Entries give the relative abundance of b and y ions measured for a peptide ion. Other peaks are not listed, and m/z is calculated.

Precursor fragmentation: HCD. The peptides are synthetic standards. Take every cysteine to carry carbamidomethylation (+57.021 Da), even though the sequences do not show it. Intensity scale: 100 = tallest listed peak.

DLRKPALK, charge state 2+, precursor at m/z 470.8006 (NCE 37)
147.113, 100 y1
229.118, 8 b2
260.197, 31 y2
331.234, 7 y3
341.206, 8 b6²⁺
385.219, 24 b3
397.748, 5 b7²⁺
413.287, 61 y7²⁺
428.287, 14 y4
513.314, 32 b4
556.382, 5 y5
610.367, 4 b5
681.404, 66 b6
712.483, 4 y6
794.488, 51 b7

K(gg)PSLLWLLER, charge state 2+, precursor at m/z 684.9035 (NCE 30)
175.119, 15 y1
304.162, 10 y2
340.198, 46 b2
417.246, 15 y3
427.230, 12 b3
530.330, 22 y4
540.314, 21 b4
563.835, 20 y9²⁺
653.398, 21 b5
716.409, 49 y5
829.493, 45 y6
839.477, 10 b6
942.577, 21 y7
952.561, 8 b7
1029.609, 76 y8
1065.646, 4 b8
1126.662, 100 y9
1194.688, 3 b9

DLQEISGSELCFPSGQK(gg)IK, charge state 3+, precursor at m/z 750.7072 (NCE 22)
147.113, 3 y1
229.118, 15 b2
260.197, 2 y2
357.177, 16 b3
436.253, 14 y7²⁺
486.219, 31 b4
509.788, 6 y8²⁺
589.803, 3 y9²⁺
599.304, 16 b5
646.345, 3 y10²⁺
686.336, 8 b6
710.866, 2 y11²⁺
754.382, 5 y12²⁺
774.447, 3 y6
782.893, 39 y13²⁺
826.409, 100 y14²⁺
871.500, 37 y7
882.951, 57 y15²⁺
947.472, 65 y16²⁺
959.432, 2 b9
1011.502, 28 y17²⁺
1018.568, 11 y8
1072.516, 3 b10
1178.599, 6 y9
1232.546, 2 b11
1291.683, 2 y10

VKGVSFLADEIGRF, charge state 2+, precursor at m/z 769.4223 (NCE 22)
166.086, 18 y1
228.171, 64 b2
322.187, 11 y2
379.209, 22 y3
384.261, 36 b4
471.293, 15 b5
492.293, 20 y4
621.336, 36 y5
686.883, 100 b13²⁺
719.888, 44 y13²⁺
731.445, 39 b7
736.362, 24 y6
807.400, 60 y7
917.509, 17 b9
920.484, 49 y8
1067.552, 30 y9
1154.584, 86 y10
1159.636, 21 b11
1310.674, 78 y12

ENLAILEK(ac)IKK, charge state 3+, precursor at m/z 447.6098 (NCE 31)
147.113, 21 y1
244.093, 13 b2
275.208, 16 y2
279.702, 2 y4²⁺
344.224, 5 y5²⁺
357.177, 4 b3
388.292, 11 y3
400.766, 78 y6²⁺
428.214, 3 b4
457.308, 68 y7²⁺
492.826, 58 y8²⁺
549.368, 16 y9²⁺
558.397, 35 y4
606.390, 1 y10²⁺
687.440, 88 y5
800.524, 100 y6
913.608, 17 y7
984.645, 10 y8

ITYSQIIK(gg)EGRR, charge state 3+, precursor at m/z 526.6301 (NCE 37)
175.119, 14 y1
215.139, 14 b2
380.215, 2 y5²⁺
388.242, 4 y3
436.757, 5 y6²⁺
493.299, 7 y7²⁺
517.284, 3 y4
557.328, 9 y8²⁺
593.293, 1 b5
600.844, 51 y9²⁺
682.376, 100 y10²⁺
732.900, 97 y11²⁺
759.422, 3 y5
872.506, 3 y6
985.590, 2 y7
1190.642, 2 b9

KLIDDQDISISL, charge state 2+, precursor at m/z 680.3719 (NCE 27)
132.102, 14 y1
219.134, 100 y2
242.186, 2 b2
332.218, 6 y3
355.270, 5 b3
414.709, 2 b7²⁺
419.250, 4 y4
470.297, 3 b4
471.251, 3 b8²⁺
514.767, 16 b9²⁺
585.324, 3 b5
614.825, 18 b11²⁺
713.383, 5 b6
828.410, 24 b7
941.494, 42 b8
1028.526, 62 b9
1141.610, 61 b10
1228.642, 6 b11

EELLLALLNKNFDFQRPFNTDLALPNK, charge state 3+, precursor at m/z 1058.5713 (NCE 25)
358.208, 100 y3
372.177, 18 b3
485.261, 18 b4
655.414, 18 y6
669.382, 18 b6
782.466, 18 b7
830.951, 27 b14²⁺
1019.013, 18 y17²⁺
1140.082, 18 y19²⁺
1196.624, 27 y20²⁺
1253.166, 18 y21²⁺
1260.150, 18 b21²⁺
1288.685, 27 y22²⁺
1345.227, 18 y23²⁺
1352.211, 9 b23²⁺
1408.753, 45 b24²⁺

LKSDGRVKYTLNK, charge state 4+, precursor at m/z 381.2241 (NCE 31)
147.113, 100 y1
242.186, 19 b2
261.156, 56 y2
329.218, 31 b3
360.217, 37 y9³⁺
374.240, 23 y3
427.570, 53 y11³⁺
433.261, 7 y7²⁺
442.769, 5 b8²⁺
444.245, 15 b4
459.261, 25 b12³⁺
470.268, 27 y12³⁺
475.287, 37 y4
539.822, 40 y9²⁺
574.825, 14 b10²⁺
597.336, 33 y10²⁺
638.351, 16 y5
640.852, 68 y11²⁺

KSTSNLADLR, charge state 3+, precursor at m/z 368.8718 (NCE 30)
175.119, 23 y1
216.134, 2 b2
288.203, 100 y2
317.182, 4 b3
403.230, 48 y3
474.267, 32 y4
518.257, 20 b5
587.351, 5 y5
631.341, 7 b6